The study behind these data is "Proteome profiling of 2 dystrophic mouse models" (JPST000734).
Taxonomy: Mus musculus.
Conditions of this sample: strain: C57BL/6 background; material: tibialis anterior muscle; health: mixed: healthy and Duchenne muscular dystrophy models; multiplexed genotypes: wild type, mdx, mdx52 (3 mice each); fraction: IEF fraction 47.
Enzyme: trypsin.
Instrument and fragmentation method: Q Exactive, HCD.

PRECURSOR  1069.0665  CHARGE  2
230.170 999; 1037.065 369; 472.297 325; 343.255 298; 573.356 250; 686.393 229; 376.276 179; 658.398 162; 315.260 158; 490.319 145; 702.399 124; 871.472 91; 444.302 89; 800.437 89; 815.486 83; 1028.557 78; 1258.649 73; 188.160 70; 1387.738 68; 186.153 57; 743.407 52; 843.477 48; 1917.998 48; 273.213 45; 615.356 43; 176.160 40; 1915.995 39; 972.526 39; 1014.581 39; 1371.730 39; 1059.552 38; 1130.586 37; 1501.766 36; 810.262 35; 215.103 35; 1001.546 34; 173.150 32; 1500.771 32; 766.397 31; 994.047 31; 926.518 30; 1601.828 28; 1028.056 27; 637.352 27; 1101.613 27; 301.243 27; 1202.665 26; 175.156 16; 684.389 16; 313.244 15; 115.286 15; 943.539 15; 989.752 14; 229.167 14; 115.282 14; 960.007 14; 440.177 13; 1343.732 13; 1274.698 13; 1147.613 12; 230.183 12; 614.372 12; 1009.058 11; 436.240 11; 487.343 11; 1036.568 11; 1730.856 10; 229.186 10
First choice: (+229.16)-LEE(+14.02)AGGATSAQIEM(+15.99)NK(+229.16)
Probability correct: 90%
Not ruled out: none
Modifications: a TMT 6/10/11-plex tag on the N-terminus, methylation on E3, oxidation on M14 and a TMT 6/10/11-plex tag on K16; Precursor mass error: +2.2 ppm; Explained intensity: 83%; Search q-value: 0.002; Order not shown by the fragments: none
Peaks accounted for:
230.170 → tag ion
1037.065 → p-CH4SO(2+)
472.297 → b2
343.255 → b1
573.356 → y3-CH4SO
686.393 → b4
376.276 → y1
658.398 → a4
315.260 → a1
490.319 → y2
702.399 → y4-CH4SO
871.472 → b7
444.302 → a2
800.437 → b6
815.486 → y5-CH4SO
1258.649 → b11
1387.738 → y12-CH4SO
743.407 → b5
843.477 → a7
615.356 → b3
972.526 → b8
1014.581 → y7-CH4SO
1371.730 → b12
1059.552 → b9
1130.586 → b10
1501.766 → b13 M+1
1500.771 → b13
766.397 → y4
1601.828 → y14-CH4SO
637.352 → y3
1101.613 → y8-CH4SO
1202.665 → y9-CH4SO
943.539 → y6-CH4SO
1343.732 → a12